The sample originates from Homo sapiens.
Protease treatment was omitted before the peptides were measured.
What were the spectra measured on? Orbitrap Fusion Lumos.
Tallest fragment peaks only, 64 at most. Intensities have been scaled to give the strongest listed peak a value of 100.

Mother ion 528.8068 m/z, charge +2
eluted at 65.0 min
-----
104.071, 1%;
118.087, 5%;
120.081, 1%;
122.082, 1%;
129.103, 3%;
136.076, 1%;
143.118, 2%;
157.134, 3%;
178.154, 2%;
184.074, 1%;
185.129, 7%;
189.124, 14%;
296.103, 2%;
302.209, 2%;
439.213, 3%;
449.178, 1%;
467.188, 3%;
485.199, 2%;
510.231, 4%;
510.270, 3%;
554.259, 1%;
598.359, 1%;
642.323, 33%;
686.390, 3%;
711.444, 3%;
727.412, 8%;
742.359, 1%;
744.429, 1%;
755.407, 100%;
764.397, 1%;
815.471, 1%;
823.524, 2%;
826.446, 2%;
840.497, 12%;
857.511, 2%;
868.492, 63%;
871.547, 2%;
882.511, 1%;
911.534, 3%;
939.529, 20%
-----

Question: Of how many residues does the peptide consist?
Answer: The peptide has 9 residues.

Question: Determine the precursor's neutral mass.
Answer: A neutral mass of 1055.599 Da follows from (m/z − 1.00728) × 2.

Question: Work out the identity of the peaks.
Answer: 118.087 (y1) | 189.124 (y2) | 302.209 (y3) | 642.323 (b5) | 755.407 (b6) | 868.492 (b7) | 939.529 (b8) | 727.412 (a6) | 840.497 (a7) | 911.534 (a8) | 157.134 (int(LA-CO)) | 185.129 (int(LA))

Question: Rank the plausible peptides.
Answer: REQDLILAV (prob. 98%)

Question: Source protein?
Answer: Caskin-2 (CASKIN2, Q8WXE0), residues 3 to 11.

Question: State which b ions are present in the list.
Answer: b5, b6, b7 and b8.